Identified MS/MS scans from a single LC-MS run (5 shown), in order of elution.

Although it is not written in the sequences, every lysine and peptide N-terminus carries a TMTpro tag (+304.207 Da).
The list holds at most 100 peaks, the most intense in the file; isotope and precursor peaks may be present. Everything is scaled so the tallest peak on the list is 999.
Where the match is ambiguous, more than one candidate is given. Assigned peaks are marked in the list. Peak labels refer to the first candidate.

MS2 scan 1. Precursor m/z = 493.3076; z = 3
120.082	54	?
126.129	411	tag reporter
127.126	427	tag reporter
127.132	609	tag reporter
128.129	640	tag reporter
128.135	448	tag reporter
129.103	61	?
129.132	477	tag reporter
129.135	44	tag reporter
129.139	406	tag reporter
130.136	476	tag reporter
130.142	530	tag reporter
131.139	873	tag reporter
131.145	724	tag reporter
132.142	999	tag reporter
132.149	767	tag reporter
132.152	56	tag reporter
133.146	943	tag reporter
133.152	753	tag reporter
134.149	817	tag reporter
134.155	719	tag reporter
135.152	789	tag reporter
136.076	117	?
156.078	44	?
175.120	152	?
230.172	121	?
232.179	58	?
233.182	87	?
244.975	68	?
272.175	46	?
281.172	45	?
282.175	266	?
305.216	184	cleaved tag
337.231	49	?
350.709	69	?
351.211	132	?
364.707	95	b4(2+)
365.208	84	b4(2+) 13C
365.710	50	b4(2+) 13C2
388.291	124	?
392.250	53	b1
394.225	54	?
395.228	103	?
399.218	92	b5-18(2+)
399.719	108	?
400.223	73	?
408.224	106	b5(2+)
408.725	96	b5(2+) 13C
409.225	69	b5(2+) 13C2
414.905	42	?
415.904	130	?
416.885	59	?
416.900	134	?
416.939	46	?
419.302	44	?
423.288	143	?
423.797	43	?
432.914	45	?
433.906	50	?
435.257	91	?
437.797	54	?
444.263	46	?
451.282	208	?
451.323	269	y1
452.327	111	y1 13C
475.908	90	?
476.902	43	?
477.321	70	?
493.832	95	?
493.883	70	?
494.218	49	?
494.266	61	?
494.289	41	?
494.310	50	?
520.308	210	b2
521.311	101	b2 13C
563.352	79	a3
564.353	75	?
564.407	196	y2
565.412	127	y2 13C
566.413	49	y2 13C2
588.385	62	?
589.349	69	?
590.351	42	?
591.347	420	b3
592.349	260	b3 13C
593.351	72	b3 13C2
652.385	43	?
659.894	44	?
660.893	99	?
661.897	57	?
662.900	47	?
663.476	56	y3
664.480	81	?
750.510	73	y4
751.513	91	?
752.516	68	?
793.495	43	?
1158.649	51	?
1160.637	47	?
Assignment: SQAHSVLK [99%]
PTMs: only the fixed ones
Bonds covered: 7 of 7
Precursor neutral mass: 1476.901 Da

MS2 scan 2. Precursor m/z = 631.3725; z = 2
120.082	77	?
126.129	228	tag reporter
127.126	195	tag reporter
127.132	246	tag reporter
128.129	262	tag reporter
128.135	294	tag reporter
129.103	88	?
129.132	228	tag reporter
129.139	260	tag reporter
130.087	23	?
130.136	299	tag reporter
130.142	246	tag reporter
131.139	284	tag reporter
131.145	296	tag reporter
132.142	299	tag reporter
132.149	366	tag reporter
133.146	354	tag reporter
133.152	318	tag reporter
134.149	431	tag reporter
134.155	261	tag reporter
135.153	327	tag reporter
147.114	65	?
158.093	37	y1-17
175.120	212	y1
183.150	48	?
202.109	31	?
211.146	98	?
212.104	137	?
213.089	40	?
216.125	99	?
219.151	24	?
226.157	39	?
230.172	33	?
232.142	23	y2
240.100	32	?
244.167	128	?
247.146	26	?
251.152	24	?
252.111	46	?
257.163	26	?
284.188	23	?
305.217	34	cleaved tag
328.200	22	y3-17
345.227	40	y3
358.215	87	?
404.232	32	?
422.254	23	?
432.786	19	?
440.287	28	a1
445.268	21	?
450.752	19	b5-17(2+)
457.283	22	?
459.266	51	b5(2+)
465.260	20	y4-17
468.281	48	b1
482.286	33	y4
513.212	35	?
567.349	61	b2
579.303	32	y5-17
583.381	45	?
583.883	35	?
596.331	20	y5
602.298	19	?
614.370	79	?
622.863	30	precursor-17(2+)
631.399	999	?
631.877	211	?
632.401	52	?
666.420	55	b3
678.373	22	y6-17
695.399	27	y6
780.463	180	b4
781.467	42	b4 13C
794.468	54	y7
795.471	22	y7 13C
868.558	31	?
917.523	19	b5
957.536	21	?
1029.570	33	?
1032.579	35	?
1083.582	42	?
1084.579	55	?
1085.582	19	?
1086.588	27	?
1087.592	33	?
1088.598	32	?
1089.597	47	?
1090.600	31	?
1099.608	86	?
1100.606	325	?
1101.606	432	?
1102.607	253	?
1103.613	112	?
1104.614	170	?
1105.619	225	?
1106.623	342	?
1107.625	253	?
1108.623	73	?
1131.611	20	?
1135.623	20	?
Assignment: YVVNHLGR [99%]
PTMs: only the fixed ones
Bonds covered: 7 of 7
Precursor neutral mass: 1260.730 Da

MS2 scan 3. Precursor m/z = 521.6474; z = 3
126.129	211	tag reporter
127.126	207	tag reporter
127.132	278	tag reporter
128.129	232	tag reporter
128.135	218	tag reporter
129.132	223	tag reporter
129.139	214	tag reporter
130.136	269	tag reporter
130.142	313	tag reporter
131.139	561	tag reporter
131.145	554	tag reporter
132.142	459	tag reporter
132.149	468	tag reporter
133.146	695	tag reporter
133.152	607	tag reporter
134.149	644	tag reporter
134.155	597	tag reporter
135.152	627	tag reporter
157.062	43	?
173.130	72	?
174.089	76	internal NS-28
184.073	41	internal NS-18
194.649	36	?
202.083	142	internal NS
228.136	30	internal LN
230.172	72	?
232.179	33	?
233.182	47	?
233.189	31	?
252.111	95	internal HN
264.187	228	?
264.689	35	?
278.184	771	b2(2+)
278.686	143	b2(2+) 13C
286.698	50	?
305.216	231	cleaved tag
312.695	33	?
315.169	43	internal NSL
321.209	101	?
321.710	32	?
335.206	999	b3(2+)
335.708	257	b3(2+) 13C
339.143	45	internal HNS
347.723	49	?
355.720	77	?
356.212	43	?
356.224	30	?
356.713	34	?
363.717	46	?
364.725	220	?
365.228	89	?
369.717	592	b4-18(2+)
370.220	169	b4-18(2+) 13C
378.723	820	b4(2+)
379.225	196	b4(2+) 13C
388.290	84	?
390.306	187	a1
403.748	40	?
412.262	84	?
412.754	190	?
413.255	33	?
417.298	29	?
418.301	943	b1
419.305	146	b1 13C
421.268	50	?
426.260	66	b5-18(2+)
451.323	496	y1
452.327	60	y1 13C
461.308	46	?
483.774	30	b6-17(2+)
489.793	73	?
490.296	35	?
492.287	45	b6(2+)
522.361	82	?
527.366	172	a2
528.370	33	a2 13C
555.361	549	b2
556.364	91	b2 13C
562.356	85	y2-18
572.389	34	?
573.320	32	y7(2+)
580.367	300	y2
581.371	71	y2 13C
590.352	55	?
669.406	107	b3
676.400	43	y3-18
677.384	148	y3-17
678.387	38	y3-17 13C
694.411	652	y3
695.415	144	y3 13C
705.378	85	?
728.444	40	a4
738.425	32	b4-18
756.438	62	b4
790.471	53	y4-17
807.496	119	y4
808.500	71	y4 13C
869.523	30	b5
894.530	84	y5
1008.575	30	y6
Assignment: LHNSLNEK [99%]
PTMs: only the fixed ones
Bonds covered: 7 of 7
Precursor neutral mass: 1561.920 Da

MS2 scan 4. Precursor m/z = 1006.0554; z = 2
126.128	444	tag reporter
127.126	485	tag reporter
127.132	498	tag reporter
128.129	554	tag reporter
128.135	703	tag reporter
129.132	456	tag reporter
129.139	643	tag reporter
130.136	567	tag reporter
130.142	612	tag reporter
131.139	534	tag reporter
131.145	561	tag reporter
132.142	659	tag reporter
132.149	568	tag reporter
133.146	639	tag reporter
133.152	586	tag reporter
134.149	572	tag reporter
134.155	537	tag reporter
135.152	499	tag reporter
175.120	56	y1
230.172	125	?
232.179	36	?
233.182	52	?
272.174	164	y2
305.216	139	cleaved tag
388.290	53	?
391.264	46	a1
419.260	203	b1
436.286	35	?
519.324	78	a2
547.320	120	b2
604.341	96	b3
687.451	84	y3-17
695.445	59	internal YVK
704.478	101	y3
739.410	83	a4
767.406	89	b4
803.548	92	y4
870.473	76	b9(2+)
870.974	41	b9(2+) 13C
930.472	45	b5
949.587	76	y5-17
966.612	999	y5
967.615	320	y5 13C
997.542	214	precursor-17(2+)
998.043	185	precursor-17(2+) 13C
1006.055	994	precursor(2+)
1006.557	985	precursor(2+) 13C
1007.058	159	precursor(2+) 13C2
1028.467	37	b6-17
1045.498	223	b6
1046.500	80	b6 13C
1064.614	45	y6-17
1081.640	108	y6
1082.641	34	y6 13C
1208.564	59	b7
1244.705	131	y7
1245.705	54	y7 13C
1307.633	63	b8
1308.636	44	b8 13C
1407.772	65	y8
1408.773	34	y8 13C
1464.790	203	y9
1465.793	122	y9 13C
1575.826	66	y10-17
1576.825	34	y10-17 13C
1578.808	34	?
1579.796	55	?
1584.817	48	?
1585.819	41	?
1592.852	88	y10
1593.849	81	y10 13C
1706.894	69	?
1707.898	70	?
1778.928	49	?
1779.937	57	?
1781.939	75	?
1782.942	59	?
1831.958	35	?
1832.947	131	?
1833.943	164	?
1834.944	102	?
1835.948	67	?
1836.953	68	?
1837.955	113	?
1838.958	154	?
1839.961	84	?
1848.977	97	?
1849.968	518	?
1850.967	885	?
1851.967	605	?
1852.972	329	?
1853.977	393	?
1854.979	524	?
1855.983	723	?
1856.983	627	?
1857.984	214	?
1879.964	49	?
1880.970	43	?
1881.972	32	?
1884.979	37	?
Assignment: NQGYYDYVKPR [99%]
PTMs: only the fixed ones
Bonds covered: 10 of 10
Precursor neutral mass: 2010.096 Da

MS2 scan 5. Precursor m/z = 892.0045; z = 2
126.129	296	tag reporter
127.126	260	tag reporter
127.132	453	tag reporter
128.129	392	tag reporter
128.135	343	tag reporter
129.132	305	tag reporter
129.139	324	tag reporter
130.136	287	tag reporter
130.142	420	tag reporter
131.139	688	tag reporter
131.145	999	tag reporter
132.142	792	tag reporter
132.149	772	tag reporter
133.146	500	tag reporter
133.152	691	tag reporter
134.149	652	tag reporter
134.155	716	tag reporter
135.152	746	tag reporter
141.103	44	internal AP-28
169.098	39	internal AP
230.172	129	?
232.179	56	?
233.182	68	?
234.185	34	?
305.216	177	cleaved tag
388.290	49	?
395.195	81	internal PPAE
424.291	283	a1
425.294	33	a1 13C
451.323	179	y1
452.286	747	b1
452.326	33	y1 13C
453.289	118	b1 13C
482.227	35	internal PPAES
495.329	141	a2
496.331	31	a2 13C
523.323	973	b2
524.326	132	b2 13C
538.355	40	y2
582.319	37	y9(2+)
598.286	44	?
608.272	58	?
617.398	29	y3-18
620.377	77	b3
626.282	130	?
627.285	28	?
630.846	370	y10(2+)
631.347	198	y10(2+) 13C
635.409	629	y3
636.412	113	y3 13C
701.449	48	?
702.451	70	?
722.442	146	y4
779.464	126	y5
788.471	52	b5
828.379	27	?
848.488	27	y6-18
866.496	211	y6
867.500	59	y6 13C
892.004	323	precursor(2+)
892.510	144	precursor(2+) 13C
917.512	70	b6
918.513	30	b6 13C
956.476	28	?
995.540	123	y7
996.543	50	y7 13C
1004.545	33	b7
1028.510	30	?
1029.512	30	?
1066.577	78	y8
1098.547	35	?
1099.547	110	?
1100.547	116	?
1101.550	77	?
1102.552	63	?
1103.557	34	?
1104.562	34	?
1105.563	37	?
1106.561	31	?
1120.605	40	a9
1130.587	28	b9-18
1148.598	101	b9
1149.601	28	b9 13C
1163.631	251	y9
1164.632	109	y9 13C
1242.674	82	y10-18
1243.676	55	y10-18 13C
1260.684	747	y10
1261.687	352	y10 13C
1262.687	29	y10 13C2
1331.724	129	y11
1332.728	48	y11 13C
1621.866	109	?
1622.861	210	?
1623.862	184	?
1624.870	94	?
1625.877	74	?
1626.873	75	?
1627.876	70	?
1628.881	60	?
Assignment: FAPPAESGSPSK [99%]
PTMs: only the fixed ones
Bonds covered: 11 of 11
Precursor neutral mass: 1781.994 Da

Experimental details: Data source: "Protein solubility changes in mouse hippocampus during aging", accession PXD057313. Derived from Mus musculus. Recorded for this sample: run type: fraction series; material: hippocampus; fraction: 1. Proteins were digested with trypsin. For these measurements the instrument was Orbitrap Exploris 480 and fragmentation was done by HCD.